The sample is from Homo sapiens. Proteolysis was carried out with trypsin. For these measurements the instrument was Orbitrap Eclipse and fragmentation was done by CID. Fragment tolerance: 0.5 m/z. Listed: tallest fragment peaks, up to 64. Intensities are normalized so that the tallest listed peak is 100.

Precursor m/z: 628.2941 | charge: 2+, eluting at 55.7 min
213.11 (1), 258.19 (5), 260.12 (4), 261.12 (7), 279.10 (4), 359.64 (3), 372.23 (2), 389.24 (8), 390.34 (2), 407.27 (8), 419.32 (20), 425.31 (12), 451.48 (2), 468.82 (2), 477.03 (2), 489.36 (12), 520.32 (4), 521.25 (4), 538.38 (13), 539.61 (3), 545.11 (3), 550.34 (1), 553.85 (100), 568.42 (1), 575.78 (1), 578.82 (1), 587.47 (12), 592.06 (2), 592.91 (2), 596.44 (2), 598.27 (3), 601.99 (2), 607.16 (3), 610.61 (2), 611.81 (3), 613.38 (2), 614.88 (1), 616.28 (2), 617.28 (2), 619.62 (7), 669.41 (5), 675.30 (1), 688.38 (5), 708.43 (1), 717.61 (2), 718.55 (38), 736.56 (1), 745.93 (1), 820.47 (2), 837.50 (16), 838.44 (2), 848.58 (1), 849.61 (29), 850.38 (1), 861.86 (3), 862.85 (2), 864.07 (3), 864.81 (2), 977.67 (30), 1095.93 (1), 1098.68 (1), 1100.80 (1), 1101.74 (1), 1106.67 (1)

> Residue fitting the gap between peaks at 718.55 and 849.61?
Observed difference: 131.06. Matching residue: methionine (M). Residue mass: 131.04.

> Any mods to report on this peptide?
Yes, as follows: a TMTpro tag on the N-terminus.

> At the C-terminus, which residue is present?
Methionine, written M.

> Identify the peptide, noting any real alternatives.
(tmtpro)-NPAMMQEM
Match confidence: very high, 99%

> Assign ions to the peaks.
389.24 y(3)-H2O, 407.27 y(3), 419.32 b(1), 520.32 y(4)-H2O, 538.38 y(4), 587.47 b(3), 619.62 p-H2O++, 669.41 y(5), 718.55 b(4), 837.50 y(7), 838.44 y(7) M+1, 849.61 b(5), 977.67 b(6)